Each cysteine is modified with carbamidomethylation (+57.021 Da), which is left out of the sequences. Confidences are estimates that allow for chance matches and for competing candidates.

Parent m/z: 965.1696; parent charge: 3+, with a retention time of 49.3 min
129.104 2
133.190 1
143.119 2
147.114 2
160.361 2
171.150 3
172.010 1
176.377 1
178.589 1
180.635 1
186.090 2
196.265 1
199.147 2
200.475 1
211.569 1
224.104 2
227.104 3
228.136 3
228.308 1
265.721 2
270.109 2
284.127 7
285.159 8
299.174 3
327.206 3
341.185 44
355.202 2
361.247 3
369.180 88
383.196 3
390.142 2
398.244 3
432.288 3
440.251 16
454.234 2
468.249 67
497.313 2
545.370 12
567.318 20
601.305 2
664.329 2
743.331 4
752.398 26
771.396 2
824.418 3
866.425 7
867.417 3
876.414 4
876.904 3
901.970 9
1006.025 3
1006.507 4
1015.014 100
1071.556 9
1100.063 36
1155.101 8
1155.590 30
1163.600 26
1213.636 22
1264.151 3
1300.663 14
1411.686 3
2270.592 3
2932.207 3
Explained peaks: y1 +K (147.114) | y3 +TL (361.247) | y4 +A (432.288) | y5 +L (545.370) | y10 (1163.600) | y11 +H (1300.663) | y16(2+) (901.970) | y22(2+) (1213.636) | b3 +(pyro)-QSA (270.109) | b4 +V (369.180) | b5 +V (468.249) | b6 +V (567.318) | b8 +QG (752.398) | y1-H2O (129.104) | y18-H2O(2+) (1006.025) | y18-NH3(2+) (1006.507) | y21-H2O(2+) (1155.101) | y21-NH3(2+) (1155.590) | a4 (341.185) | a5 (440.251) | int(VV-CO) (171.150) | int(QG) (186.090) | int(VV) (199.147) | int(PE) (227.104) | int(VQ) (228.136) | int(PEG) (284.127) | int(VQG) (285.159) | int(QGL) (299.174) | int(VVQ) (327.206) | int(PEGV) (383.196) | int(VQGL) (398.244) | int(PEGVA) (454.234) | int(PEGVAF) (601.305)
Candidate peptides:
  (pyro)-QSAVVVQGLPEGVAFKHPENYDLATLK, 0.90
Elemental formula: C132H205N33O40
Precursor mass error: -5.2 ppm
Cleavages seen: 12 of 26
From protein: General transcription factor II-I (GTF2I, P78347)
Position in protein: 145-171
Order taken from the database: Q1-A3, Q7-G8, L9-E11, G12-K16, P18-D22, T25-L26

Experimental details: The sample under study is from Homo sapiens. Fragmentation method: HCD.